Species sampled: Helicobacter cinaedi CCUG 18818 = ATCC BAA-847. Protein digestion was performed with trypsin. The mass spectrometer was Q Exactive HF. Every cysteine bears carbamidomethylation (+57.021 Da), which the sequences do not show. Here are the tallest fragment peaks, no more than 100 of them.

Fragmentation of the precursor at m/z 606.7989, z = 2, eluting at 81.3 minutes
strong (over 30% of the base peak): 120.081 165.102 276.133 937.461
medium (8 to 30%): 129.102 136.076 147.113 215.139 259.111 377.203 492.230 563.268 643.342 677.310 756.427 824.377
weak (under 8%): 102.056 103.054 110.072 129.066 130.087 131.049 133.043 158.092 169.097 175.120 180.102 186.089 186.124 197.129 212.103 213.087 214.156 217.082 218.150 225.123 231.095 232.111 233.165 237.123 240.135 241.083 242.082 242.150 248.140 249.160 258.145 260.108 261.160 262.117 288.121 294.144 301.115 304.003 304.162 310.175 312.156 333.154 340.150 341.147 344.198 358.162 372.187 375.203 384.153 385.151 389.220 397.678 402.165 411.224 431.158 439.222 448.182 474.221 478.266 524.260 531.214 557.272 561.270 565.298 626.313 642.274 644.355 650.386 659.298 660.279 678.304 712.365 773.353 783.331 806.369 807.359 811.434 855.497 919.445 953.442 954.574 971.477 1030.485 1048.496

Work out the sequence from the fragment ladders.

For precursor m/z 606.7989 and charge 2+: neutral mass 1211.583 Da.

Take water plus a proton (19.018) as the start and read the y series from the C-terminus:
y1 147.113: +128.095 = K
y3 377.203: +230.090 = a gap (could be E + T, or M + V, in either order)
y4 492.230: +115.027 = D
y5 563.268: +71.038 = A
y6 677.310: +114.042 = N
y7 824.377: +147.067 = F
y8 937.461: +113.084 = L/I
The whole peptide (MH+) lies 275.13 above the last y ion, matching a gap (could be F + Q, or K + M(+15.99), in either order)

b series, N-terminal residue first, counted from a proton (1.007):
b2 276.133: +275.126 = a gap (could be F + Q, or K + M(+15.99), in either order)
b3 389.220: +113.087 = L/I

These singly charged ions give only part of the sequence: (275.126 Da)LFNAD(230.090 Da)K. L = Leu or Ile.

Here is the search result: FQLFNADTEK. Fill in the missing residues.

FQ weighs 275.127, for the gap of 275.126.
TE weighs 230.090, for the gap of 230.090.
Total: 1211.582 Da calculated, 1211.583 Da from the precursor.

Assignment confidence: almost certain
Explained peaks:
m/z 147.113: y1
m/z 377.203: y3
m/z 492.230: y4
m/z 563.268: y5
m/z 677.310: y6
m/z 824.377: y7
m/z 937.461: y8
m/z 276.133: b2
m/z 389.220: b3
m/z 129.102: y1-H2O
m/z 130.087: y1-NH3
m/z 258.145: y2-H2O
m/z 474.221: y4-H2O
m/z 659.298: y6-H2O
m/z 660.279: y6-NH3
m/z 806.369: y7-H2O
m/z 807.359: y7-NH3
m/z 1048.496: y9-NH3
m/z 524.260: y9-H2O²⁺
m/z 259.111: b2-NH3
m/z 248.140: a2
m/z 158.092: internal-NA-CO
m/z 186.089: internal-NA
m/z 214.156: internal-QL-CO
m/z 217.082: internal-DT
m/z 233.165: internal-LF-CO
m/z 242.150: internal-QL
m/z 261.160: internal-LF
m/z 262.117: internal-FN
m/z 288.121: internal-ADT
m/z 301.115: internal-NAD
m/z 333.154: internal-FNA
m/z 375.203: internal-LFN
m/z 402.165: internal-NADT
m/z 448.182: internal-FNAD
m/z 102.056: imm(E)
m/z 120.081: imm(F)
Apparently also in the isolation window: EEVVIPIEER (2+), giving y1 175.120, y2 304.162, b3 358.162, y5 643.342, y6 756.427, y7 855.497